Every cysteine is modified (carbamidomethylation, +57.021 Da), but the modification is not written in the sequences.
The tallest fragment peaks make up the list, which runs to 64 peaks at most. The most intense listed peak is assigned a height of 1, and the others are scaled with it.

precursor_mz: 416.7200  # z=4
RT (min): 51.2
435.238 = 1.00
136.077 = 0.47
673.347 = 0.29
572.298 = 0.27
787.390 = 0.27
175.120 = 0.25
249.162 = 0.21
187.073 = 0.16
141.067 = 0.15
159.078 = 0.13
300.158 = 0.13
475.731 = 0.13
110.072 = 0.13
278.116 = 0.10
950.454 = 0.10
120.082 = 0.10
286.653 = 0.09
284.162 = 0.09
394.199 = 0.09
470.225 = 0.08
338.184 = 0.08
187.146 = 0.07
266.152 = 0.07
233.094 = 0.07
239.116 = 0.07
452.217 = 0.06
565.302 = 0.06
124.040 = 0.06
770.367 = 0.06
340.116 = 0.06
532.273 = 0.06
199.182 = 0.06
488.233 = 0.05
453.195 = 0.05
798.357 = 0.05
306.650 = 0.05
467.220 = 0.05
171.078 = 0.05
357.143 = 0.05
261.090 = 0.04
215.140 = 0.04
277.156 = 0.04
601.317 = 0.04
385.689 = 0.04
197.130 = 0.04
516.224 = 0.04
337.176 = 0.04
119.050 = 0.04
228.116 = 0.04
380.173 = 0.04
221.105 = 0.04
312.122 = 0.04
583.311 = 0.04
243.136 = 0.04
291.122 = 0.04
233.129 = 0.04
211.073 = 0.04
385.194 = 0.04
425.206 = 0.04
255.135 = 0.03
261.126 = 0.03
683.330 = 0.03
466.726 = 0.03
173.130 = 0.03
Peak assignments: [(175.120, "y1"), (338.184, "y2"), (435.238, "y3"), (572.298, "y4"), (286.653, "y4++"), (673.347, "y5"), (337.176, "y5++"), (787.390, "y6"), (394.199, "y6++"), (950.454, "y7"), (475.731, "y7++"), (532.273, "y8++"), (187.073, "b2"), (300.158, "b3"), (488.233, "b5"), (770.367, "y6-NH3"), (385.194, "y6-H2O++"), (385.689, "y6-NH3++"), (466.726, "y7-H2O++"), (467.220, "y7-NH3++"), (470.225, "b5-H2O"), (583.311, "b6-H2O"), (159.078, "a2"), (187.146, "TL-CO internal"), (197.130, "TL-H2O internal"), (215.140, "TL internal"), (221.105, "TH-H2O internal"), (233.129, "PY-CO internal"), (239.116, "TH internal"), (243.136, "EL internal"), (249.162, "LY-CO internal"), (261.126, "PY internal"), (277.156, "LY internal"), (278.116, "YN internal"), (516.224, "YNTH internal"), (110.072, "imm H"), (136.077, "imm Y")]
Peptide matches: {"GELSTLLYNTHPYR": "99%"}
Modified residues: none
Chemical formula: C75H114N20O23
Calculated mass: 1662.8366 Da
Intensity explained: 77%
Cleavages seen: 11 of 13
Protein match: GPI-anchor transamidase component PIGT (PIGT, Q969N2)
Residues: 366-379
Species: Homo sapiens
Residues the ladder does not order: G1-E2, S4-T5

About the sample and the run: The sample comes from Homo sapiens. The digest was prepared with trypsin. The peptide ions were fragmented by HCD.